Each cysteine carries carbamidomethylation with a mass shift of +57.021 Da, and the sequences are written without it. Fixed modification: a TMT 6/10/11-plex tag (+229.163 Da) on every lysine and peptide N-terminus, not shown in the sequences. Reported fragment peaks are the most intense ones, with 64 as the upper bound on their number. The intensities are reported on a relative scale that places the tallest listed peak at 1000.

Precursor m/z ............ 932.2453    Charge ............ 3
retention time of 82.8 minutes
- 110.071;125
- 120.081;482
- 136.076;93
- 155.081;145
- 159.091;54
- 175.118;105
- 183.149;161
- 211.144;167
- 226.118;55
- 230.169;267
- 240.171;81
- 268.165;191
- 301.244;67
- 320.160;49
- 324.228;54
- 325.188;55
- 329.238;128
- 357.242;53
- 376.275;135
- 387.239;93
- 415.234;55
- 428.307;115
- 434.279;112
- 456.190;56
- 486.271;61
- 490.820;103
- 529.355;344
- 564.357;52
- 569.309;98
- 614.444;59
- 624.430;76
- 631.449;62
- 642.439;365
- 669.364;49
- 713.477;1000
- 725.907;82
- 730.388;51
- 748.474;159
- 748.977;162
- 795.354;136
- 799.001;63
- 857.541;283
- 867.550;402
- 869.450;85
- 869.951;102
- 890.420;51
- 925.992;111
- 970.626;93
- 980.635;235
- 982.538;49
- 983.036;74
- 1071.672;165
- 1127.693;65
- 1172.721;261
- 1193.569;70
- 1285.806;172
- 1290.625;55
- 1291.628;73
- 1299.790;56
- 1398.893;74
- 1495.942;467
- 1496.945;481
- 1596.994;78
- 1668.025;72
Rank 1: VVTIAPGLFATPLLTTLPEKVR [near certain]
Modifications: only the fixed ones
Calculated monoisotopic mass: 2793.7138 Da
Error: +0.1 ppm
Explained intensity: 77%
Backbone bonds with an ion: 18 of 21
Protein: 3-hydroxyacyl-CoA dehydrogenase type-2 (Hsd17b10, O08756)
Position in protein: 193-214
Organism: Mus musculus
Stretches of unproven order: P6-G7, P18-E19, K20-V21
Annotation: 120.081: imm. F, 155.081: int PG, 175.118: y1, 183.149: int PL-CO, 211.144: int PL, 226.118: int APG, 230.169: whole tag, 268.165: int PGL, 301.244: a1, 320.160: int FAT, 324.228: int PLL, 329.238: b1, 415.234: int PGLF, 428.307: b2, 486.271: int PGLFA, 529.355: b3, 614.444: a4, 624.430: b4-H2O, 631.449: y3, 642.439: b4, 713.477: b5, 748.474: y11²⁺, 748.977: y11²⁺ isotope, 799.001: y12²⁺, 857.541: y5, 867.550: b7, 970.626: y6, 980.635: b8, 1071.672: y7, 1172.721: y8, 1285.806: y9, 1299.790: b11, 1398.893: y10, 1495.942: y11, 1496.945: y11 isotope, 1596.994: y12, 1668.025: y13

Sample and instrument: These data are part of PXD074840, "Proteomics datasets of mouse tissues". This sample is of Mus musculus origin. Tissue-resolved proteome and N-glycoproteome atlas of adult male and female C57BL/6N mice across many tissues. Each tissue was analysed as a TMT 11-plex set of five males and five females plus a pooled reference. Experimental condition: strain: C57BL/6N; sex: male and female mixed in TMT set. Digestion of the proteins employed trypsin. Spectra were acquired by HCD fragmentation; the instrument was Orbitrap Exploris 240.